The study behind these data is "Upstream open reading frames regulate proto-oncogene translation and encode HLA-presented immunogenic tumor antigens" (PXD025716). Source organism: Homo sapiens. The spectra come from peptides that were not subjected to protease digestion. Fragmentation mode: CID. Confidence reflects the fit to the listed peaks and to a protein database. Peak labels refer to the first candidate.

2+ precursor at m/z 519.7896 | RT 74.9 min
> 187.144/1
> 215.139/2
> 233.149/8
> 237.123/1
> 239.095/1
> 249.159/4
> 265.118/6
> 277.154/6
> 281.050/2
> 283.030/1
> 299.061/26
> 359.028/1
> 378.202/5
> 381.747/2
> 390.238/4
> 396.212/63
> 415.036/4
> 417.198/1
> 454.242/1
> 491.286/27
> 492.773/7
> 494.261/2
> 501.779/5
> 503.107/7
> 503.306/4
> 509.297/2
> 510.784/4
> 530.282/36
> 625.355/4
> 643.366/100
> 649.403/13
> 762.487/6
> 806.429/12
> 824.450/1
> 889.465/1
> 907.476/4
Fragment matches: 233.15 = y2, 396.21 = y3, 509.30 = y4, 215.14 = b2, 530.28 = b5, 643.37 = b6, 806.43 = b7, 907.48 = b8, 378.20 = y3-H2O, 491.29 = y4-H2O, 625.36 = b6-H2O, 889.47 = b8-H2O, 187.14 = a2, 510.78 = parent-H2O²⁺, 237.12 = internal-YT-CO, 249.16 = internal-LY-CO, 265.12 = internal-YT, 277.15 = internal-LY, 417.20 = internal-TTDV
Top hit: ITTDVLYTI [near certain, 99%]
Mods: none
Molecular formula: C48H79N9O16
Monoisotopic mass: 1037.5645 Da
Explained intensity: 76%
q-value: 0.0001
Organism: Homo sapiens
Order taken from the database: I1-T2, T3-V5